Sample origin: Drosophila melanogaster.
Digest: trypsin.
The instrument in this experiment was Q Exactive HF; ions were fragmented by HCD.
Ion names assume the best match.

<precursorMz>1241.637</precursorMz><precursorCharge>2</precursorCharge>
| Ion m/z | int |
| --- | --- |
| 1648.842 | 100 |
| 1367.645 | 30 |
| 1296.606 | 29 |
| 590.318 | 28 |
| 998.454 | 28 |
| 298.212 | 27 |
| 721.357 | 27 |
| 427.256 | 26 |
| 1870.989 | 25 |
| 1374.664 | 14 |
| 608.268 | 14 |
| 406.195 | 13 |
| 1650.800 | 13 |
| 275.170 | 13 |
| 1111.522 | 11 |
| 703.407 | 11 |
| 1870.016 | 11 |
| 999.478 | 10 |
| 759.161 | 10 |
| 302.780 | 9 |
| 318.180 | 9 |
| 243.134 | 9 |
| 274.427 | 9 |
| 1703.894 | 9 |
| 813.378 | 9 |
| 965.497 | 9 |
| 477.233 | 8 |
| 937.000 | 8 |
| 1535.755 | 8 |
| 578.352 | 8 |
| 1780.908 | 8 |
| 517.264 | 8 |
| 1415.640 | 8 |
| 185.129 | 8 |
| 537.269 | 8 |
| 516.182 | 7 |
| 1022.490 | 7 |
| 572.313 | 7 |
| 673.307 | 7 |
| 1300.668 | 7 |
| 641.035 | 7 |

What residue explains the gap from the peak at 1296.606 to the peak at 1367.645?
The two peaks differ by 71.039; this matches alanine (A), residue mass 71.037.

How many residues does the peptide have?
A total of 22 residues.

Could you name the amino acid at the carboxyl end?
Lysine, i.e. K.

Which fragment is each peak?
185.129  b2
243.134  int. IE
275.170  y2
298.212  b3
406.195  int. IEY
427.256  int. AIIE
537.269  y4
703.407  b6
813.378  y6
998.454  y8
1111.522  y9
1296.606  y11
1367.645  y12
1648.842  y15
1780.908  b17-H2O

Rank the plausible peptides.
LAIIEYMPALAGQLGQEFFDQK 98%

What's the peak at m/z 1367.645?
What appears at m/z 1367.645 is y12, namely the last 12 residues (AGQLGQEFFDQK), charge 1+.